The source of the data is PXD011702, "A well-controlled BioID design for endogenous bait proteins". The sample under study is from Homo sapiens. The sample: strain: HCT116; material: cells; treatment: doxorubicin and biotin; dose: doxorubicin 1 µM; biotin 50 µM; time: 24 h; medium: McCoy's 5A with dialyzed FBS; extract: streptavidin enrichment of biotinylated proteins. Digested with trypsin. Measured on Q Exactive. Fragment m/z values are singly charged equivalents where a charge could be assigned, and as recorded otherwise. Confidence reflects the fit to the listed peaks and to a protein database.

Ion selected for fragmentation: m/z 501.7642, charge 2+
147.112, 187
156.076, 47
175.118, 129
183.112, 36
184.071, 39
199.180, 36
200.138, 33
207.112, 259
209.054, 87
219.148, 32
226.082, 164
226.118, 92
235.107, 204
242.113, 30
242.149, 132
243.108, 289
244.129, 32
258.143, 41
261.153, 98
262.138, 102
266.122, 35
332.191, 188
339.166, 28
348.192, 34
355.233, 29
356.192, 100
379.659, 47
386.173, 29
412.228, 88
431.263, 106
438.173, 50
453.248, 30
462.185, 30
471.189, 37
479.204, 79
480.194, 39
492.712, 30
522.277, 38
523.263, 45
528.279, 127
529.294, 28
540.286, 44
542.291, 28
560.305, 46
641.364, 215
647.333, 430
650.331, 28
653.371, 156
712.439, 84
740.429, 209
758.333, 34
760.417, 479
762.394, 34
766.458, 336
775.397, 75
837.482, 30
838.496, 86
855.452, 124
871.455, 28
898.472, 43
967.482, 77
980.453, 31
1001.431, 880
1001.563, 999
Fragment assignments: 147.11 -> y1 | 226.08 -> b2-NH3 | 243.11 -> b2 | 244.13 -> y2-NH3 | 261.15 -> y2 | 332.19 -> y3 | 339.17 -> b3-NH3 | 356.19 -> b3 | 431.26 -> y4 | 542.29 -> y5-H2O | 560.31 -> y5 | 647.33 -> y6 | 760.42 -> y7 | 871.46 -> y8-NH3
First choice: NQLSEVANK 99%
Mods: none; Elemental formula: C41H71N13O16; Precursor mass error: -0.3 ppm; Explained intensity: 28%; Backbone bonds with an ion: 7 of 8; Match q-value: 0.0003; Taxon: Homo sapiens; Residues whose order the peaks leave open: N1-Q2